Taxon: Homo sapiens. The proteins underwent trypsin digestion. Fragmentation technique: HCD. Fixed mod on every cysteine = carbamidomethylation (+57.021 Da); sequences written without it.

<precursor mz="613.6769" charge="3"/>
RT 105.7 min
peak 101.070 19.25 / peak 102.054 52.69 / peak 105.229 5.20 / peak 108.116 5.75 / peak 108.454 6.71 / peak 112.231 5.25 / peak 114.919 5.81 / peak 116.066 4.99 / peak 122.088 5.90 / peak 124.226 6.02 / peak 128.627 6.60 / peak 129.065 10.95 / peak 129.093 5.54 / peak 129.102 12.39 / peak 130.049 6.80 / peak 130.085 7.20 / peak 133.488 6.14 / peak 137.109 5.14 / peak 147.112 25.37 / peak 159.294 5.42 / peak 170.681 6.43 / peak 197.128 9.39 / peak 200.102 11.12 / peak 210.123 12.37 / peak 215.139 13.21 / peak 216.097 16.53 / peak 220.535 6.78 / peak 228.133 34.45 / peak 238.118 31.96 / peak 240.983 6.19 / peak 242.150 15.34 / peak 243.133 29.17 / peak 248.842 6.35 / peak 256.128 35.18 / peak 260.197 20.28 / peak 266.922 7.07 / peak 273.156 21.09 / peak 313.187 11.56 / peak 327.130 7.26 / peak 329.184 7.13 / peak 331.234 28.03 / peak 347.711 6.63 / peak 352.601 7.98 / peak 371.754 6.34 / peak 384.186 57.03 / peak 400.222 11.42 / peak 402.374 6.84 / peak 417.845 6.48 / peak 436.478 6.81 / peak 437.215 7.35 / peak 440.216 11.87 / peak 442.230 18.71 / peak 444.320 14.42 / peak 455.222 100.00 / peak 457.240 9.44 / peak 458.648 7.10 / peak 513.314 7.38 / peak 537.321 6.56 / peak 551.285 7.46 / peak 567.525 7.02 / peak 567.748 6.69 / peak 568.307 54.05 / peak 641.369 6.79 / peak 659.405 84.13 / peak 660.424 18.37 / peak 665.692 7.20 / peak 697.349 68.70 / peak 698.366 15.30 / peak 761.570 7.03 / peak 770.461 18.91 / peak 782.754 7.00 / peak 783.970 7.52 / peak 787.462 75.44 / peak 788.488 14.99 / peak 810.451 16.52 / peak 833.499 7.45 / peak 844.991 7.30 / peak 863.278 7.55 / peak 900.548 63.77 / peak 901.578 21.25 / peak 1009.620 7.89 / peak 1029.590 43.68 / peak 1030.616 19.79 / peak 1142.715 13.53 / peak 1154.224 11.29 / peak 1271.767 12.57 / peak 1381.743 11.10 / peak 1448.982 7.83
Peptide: (ac)-NVQALEIELQSQLALK
Probability: 99%
Mods: acetylation on the N-terminus; Molecular formula: C81H139N21O27; Calculated monoisotopic mass: 1838.0149 Da; Precursor error: -3.3 ppm; Intensity explained: 66%; Protein match: Keratin, type I cytoskeletal 10 (KRT10, P13645); Location: 371-386; Neutral mass: 1838.009 Da; Residues the ladder does not order: N1-V2, S11-Q12
Interpreted peaks: 147.112 -> y(1) | 260.197 -> y(2) | 331.234 -> y(3) | 444.320 -> y(4) | 659.405 -> y(6) | 787.462 -> y(7) | 900.548 -> y(8) | 1029.590 -> y(9) | 256.128 -> b(2) | 384.186 -> b(3) | 455.222 -> b(4) | 568.307 -> b(5) | 697.349 -> b(6) | 129.102 -> y(1)-H2O | 130.085 -> y(1)-NH3 | 122.088 -> y(2)-NH3++ | 238.118 -> b(2)-H2O | 437.215 -> b(4)-H2O | 551.285 -> b(5)-NH3 | 129.065 -> a(1) | 228.133 -> a(2) | 200.102 -> internal QA | 215.139 -> internal LE-CO | 216.097 -> internal QS | 242.150 -> internal LQ | 243.133 -> internal LE | 313.187 -> internal QAL | 442.230 -> internal QALE | 457.240 -> internal LQSQ | 101.070 -> Imm-Q | 102.054 -> Imm-E